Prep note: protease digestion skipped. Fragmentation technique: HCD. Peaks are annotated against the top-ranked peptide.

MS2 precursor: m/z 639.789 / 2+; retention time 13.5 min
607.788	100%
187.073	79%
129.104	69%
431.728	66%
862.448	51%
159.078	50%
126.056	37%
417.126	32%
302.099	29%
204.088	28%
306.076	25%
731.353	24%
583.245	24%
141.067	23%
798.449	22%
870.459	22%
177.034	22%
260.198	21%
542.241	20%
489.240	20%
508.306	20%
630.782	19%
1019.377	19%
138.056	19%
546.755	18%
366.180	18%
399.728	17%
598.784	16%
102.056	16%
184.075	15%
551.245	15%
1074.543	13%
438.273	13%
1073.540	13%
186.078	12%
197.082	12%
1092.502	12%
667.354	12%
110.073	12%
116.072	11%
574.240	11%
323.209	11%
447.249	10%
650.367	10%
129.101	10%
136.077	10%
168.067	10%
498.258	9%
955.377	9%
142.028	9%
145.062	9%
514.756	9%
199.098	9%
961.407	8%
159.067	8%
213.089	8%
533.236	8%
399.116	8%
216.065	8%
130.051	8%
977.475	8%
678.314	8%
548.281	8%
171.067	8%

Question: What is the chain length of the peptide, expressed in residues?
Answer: 11 residues.

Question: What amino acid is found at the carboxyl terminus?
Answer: Leucine or isoleucine, symbol L/I.

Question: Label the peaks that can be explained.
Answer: y2 +KL (260.198), y5 +RSM(+15.99) (650.367), y7 +PD (862.448), y7^2 (431.728), y8 +D (977.475), y8^2 (489.240), y9 +D (1092.502), y9^2 (546.755), b2 +GE (187.073), b3 +D (302.099), b4 +D (417.126), b9 (1019.377), b10^2 +K (574.240), y7-CH4SO (798.449), y7-CH4SO^2 (399.728), y9-CH4SO^2 (514.756), b4-H2O (399.116), b9-CH4SO (955.377), a2 (159.078), prec-CH4SO^2 (607.788), prec-H2O^2 (630.782), internal PDRSM(+15.99)K (731.353), Imm-E (102.056)

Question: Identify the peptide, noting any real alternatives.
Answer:
1. GEDDPDRSM(+15.99)KL | 0.99

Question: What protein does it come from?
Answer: Chromogranin-A (Chga, P26339), residues 376 to 386.

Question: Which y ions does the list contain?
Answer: y2, y5, y7, y8 and y9.